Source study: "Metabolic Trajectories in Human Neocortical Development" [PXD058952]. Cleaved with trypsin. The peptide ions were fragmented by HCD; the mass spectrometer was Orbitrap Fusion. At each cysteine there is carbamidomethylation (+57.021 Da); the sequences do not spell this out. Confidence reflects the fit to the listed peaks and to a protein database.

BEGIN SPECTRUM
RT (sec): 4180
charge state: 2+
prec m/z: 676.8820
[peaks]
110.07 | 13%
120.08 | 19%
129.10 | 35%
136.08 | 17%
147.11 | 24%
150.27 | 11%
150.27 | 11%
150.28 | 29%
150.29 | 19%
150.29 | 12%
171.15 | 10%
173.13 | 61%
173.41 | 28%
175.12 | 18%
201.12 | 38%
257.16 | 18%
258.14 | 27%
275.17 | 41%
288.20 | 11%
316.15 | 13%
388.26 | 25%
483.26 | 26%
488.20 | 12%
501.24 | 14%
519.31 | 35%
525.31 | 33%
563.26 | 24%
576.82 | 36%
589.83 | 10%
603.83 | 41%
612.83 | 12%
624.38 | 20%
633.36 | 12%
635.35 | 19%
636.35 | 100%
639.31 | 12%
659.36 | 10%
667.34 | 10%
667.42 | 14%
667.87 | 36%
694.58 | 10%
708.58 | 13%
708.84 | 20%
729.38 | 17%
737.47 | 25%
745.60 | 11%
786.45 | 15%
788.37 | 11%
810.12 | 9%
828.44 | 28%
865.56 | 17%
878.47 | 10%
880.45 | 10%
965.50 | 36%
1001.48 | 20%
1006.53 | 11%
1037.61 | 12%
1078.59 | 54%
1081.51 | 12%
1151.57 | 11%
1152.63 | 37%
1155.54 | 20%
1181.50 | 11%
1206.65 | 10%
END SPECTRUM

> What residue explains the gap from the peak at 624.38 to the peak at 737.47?
The gap comes to 113.09. The residue that fits is leucine or isoleucine (L/I), residue mass 113.08.

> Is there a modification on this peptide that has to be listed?
No, nothing to report.

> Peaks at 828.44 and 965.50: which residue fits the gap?
A gap of 137.06 fits histidine (H), residue mass 137.06.

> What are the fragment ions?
{"173.13": "a2", "1078.59": "b10", "603.83": "b11 2+", "275.17": "y2", "201.12": "b2", "1152.63": "y10", "965.50": "b9", "576.82": "y10 2+", "667.87": "parent-H2O 2+", "129.10": "y1-H2O", "519.31": "y9 2+", "525.31": "y4", "828.44": "b8", "258.14": "y2-NH3", "483.26": "b9 2+", "388.26": "y3", "737.47": "y6", "147.11": "y1", "624.38": "y5", "257.16": "y2-H2O", "729.38": "b7", "865.56": "y7", "110.07": "immonium H", "316.15": "b3", "488.20": "b5", "633.36": "y11 2+", "1037.61": "y9", "1206.65": "b11"}

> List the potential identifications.
SLDGDKLVHIQK, probability 99%

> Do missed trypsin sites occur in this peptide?
The peptide has 1, after K6.

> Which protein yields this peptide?
Fatty acid-binding protein, brain (FABP7, O15540), residues 86 to 97.

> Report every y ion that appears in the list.
y1, y2, y3, y4, y5, y6, y7, y9, y10 and y11.

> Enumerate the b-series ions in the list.
b2, b3, b5, b7, b8, b9, b10 and b11.